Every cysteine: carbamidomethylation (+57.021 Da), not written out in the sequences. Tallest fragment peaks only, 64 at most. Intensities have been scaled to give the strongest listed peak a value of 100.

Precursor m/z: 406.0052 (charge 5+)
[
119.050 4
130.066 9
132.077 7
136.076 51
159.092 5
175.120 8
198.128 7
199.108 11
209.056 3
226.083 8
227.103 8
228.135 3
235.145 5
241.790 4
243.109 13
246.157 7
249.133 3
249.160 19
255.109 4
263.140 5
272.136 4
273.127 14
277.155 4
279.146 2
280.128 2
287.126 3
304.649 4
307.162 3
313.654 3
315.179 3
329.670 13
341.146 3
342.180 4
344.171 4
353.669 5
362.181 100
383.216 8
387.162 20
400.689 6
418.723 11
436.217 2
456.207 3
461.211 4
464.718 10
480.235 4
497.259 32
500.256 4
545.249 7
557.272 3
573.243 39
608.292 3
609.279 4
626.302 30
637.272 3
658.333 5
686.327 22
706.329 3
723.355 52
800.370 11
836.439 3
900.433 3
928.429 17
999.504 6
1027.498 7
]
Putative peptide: DRDWINQVYLPENHAR (99%)
Modifications: none; Elemental formula: C89H132N28O27; Monoisotopic mass: 2024.9817 Da; Precursor error: +3.9 ppm; Cleavages seen: 14 of 15; Source protein: 1-aminocyclopropane-1-carboxylate synthase-like protein 1 (ACCS, Q96QU6); Protein's organism: Homo sapiens; Observed mass: 2024.990 Da; Stretches of unproven order: D1-R2
Fragment ions: 136.076 = Imm-Y, 159.092 = Imm-W, 175.120 = y1+, 199.108 = internal-PE-CO, 227.103 = internal-PE, 228.135 = internal-IN, 235.145 = internal-VY-CO, 241.790 = y6+++, 243.109 = internal-NQ, 246.157 = y2+, 249.133 = y4++, 249.160 = internal-YL-CO, 255.109 = b2-NH3+, 263.140 = internal-VY, 272.136 = b2+, 277.155 = internal-YL, 287.126 = b4++, 304.649 = y5-H2O++, 313.654 = y5++, 341.146 = internal-PEN, 342.180 = internal-NQV, 353.669 = y6-NH3++, 362.181 = y6++, 383.216 = y3+, 387.162 = b3+, 400.689 = b6++, 418.723 = y7++, 456.207 = b7-NH3++, 464.718 = b7++, 480.235 = y4-NH3+, 497.259 = y4+, 500.256 = y8++, 545.249 = a4+, 573.243 = b4+, 608.292 = y5-H2O+, 609.279 = y5-NH3+, 626.302 = y5+, 658.333 = a5+, 686.327 = b5+, 706.329 = y6-NH3+, 723.355 = y6+, 800.370 = b6+, 836.439 = y7+, 900.433 = a7+, 928.429 = b7+, 999.504 = y8+, 1027.498 = b8+

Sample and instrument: The sample under study is from Homo sapiens. Peptides were generated by digestion with trypsin. Tandem mass spectra were obtained by HCD.